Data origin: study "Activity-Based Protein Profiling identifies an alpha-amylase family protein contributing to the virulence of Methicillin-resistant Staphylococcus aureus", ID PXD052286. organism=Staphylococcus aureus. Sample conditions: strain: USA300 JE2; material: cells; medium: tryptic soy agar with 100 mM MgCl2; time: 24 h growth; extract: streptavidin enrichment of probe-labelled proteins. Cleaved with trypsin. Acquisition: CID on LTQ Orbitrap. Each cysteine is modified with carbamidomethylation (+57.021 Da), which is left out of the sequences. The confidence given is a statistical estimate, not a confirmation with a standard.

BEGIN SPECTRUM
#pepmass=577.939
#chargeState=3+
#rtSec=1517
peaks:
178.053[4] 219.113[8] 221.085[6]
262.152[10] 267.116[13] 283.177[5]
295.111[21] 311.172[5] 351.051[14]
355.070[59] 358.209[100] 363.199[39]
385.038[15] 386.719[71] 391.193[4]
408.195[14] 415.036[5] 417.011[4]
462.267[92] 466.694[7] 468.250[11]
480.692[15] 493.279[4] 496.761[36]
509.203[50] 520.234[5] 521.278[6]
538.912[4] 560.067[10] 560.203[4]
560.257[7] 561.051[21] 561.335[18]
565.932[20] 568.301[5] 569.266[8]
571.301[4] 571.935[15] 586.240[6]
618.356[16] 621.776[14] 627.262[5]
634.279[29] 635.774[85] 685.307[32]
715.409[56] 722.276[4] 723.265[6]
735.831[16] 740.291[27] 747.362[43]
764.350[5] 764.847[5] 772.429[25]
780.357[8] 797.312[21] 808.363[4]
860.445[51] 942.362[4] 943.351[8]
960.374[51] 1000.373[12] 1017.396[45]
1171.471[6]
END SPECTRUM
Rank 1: VSEM[+15.9949]NYGYGPGVVTSR
How sure: 0.99
Intensity explained: 53%
Cleavages seen: 9 of 15
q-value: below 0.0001
Protein: Staphylococcal secretory antigen ssaA2 (ssaA2, Q99RX4)
Location: 238-253
Fragment matches:
| m/z | ion |
|---|---|
| 262.15 | y2 |
| 363.20 | y3 |
| 462.27 | y4 |
| 561.34 | y5 |
| 618.36 | y6 |
| 715.41 | y7 |
| 358.21 | y7^2+ |
| 772.43 | y8 |
| 386.72 | y8^2+ |
| 468.25 | y9^2+ |
| 496.76 | y10^2+ |
| 740.29 | b6 |
| 797.31 | b7 |
| 960.37 | b8 |
| 1017.40 | b9 |
| 1171.47 | b11 |
| 764.35 | y14-18^2+ |
| 764.85 | y14-17^2+ |
| 808.36 | y15-17^2+ |
| 560.20 | b5-17 |
| 722.28 | b6-18 |
| 723.27 | b6-17 |
| 942.36 | b8-18 |
| 943.35 | b8-17 |
| 1000.37 | b9-17 |
| 571.94 | precursor-18^3+ |
| 311.17 | int GPGV |